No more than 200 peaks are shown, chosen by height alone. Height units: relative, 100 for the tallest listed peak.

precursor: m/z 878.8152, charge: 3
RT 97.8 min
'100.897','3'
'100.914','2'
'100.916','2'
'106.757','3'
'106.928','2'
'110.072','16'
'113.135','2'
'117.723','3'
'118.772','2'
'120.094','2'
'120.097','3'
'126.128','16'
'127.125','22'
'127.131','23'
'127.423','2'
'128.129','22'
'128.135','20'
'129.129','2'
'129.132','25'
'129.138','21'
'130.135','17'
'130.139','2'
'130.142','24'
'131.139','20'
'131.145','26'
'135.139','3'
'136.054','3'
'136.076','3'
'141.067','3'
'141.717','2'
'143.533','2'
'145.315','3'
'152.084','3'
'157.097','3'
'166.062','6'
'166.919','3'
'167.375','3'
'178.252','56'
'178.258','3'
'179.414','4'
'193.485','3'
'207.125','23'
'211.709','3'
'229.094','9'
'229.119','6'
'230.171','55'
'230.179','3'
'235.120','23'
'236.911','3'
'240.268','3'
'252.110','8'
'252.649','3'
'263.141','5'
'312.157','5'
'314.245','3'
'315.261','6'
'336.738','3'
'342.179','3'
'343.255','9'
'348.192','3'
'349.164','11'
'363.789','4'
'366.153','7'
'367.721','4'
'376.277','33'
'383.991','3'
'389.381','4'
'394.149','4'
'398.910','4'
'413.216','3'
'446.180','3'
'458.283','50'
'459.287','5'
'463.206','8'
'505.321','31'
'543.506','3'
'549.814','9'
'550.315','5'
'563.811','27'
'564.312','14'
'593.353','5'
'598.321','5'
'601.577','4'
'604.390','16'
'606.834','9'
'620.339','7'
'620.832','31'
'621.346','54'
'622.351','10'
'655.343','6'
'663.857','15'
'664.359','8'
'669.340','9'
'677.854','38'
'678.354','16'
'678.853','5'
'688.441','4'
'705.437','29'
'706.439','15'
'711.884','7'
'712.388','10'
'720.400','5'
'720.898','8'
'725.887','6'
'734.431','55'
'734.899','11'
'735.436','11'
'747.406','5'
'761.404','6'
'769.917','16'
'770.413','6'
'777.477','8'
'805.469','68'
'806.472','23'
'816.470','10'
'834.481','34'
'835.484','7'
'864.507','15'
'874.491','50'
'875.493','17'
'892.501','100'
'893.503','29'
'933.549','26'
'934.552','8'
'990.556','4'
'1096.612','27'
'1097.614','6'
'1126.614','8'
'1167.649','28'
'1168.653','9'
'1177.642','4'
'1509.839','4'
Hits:
#1 [TMT6plex]-LDYLASPHNNLAYVQ[Deamidated]TVEK[TMT6plex] (99%)
Modifications: a TMT 6/10/11-plex tag on the N-terminus, deamidation on Q15 and a TMT 6/10/11-plex tag on K19 | Elemental formula: C114[13C]8H190N26[15N]2O36 | Monoisotopic mass: 2633.4107 Da | Precursor mass error: +5.0 ppm | Cleavages seen: 17 of 18 | Precursor neutral mass: 2633.424 Da | Order taken from the database: P7-H8
Interpreted peaks:
mz,ion
110.072,imm(H)
126.128,tag reporter
127.125,tag reporter
127.131,tag reporter
128.129,tag reporter
128.135,tag reporter
129.129,tag reporter
129.132,tag reporter
129.138,tag reporter
130.135,tag reporter
130.139,tag reporter
130.142,tag reporter
131.139,tag reporter
131.145,tag reporter
136.076,imm(Y)
207.125,int(PH-CO)
229.094,int(NN)
229.119,int(VQ[Deamidated])
230.171,whole tag
235.120,int(PH)
252.110,int(HN)
263.141,int(YV)
315.261,a1
342.179,int(NNL)
343.255,b1
348.192,int(YLA)
349.164,int(PHN)
366.153,int(HNN)
376.277,y1
413.216,int(NNLA)
458.283,b2
459.287,b2 M+1
463.206,int(PHNN)
505.321,y2
563.811,b8²⁺
564.312,b8²⁺ M+1
593.353,a3
604.390,y3
620.832,b9²⁺
621.346,b3
622.351,b3 M+1
669.340,b10-NH3²⁺
677.854,b10²⁺
678.354,b10²⁺ M+1
678.853,b10²⁺ M+2
705.437,y4
706.439,a4
725.887,b11-NH3²⁺
734.431,b4
735.436,b4 M+1
761.404,b12-NH3²⁺
769.917,b12²⁺
770.413,b12²⁺ M+1
777.477,a5
805.469,b5
806.472,b5 M+1
816.470,y5-H2O
834.481,y5
835.484,y5 M+1
864.507,a6
874.491,b6-H2O
875.493,b6-H2O M+1
892.501,b6
893.503,b6 M+1
933.549,y6
934.552,y6 M+1
1096.612,y7
1097.614,y7 M+1
1126.614,b8
1167.649,y8
1168.653,y8 M+1

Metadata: The specimen is from Desulfitobacterium hafniense DCB-2. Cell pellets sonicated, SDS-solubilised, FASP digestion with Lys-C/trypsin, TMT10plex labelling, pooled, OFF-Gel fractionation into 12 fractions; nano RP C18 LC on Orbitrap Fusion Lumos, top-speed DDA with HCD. Recorded for this sample: strain: DCB-2; material: cells; extract: OFF-Gel peptide fraction; fraction: 03. Proteins were cut into peptides with trypsin. Mass spectrometer Orbitrap Fusion Lumos, fragmentation HCD.